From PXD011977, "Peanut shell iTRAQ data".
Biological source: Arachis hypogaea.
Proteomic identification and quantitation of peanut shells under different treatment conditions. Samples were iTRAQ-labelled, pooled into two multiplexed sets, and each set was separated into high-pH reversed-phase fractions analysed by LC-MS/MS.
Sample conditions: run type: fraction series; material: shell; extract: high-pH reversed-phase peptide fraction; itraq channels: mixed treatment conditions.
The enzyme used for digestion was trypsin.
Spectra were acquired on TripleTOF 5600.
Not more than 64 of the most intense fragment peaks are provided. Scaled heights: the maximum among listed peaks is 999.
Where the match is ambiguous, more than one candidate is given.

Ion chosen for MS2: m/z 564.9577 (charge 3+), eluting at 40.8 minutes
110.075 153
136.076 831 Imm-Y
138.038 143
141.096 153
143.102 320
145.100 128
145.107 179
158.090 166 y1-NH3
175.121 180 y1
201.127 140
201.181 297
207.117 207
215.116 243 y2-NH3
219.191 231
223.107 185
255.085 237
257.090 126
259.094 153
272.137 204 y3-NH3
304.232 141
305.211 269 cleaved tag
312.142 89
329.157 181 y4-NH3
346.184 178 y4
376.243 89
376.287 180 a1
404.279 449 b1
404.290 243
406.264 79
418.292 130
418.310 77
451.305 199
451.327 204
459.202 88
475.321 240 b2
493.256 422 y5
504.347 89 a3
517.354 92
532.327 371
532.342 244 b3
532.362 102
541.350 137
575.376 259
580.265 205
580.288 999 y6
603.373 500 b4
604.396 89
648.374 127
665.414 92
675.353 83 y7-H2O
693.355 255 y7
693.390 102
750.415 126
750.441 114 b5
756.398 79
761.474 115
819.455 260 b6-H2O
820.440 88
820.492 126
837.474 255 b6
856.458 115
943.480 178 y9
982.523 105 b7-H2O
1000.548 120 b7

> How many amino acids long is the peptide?
14 residues.

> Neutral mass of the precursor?
It is 1691.851 Da, since (m/z − 1.00728) × 3 gives that value.

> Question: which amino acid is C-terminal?
Arginine, symbol R.

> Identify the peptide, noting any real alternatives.
[+304.2054]-VAGAFSYISFGGGR 0.99

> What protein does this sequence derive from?
sterol 14alpha-demethylase (Ahy_B02g057942, A0A445ADB7), residues 414 to 427; it is shared, with other genes numbering 1.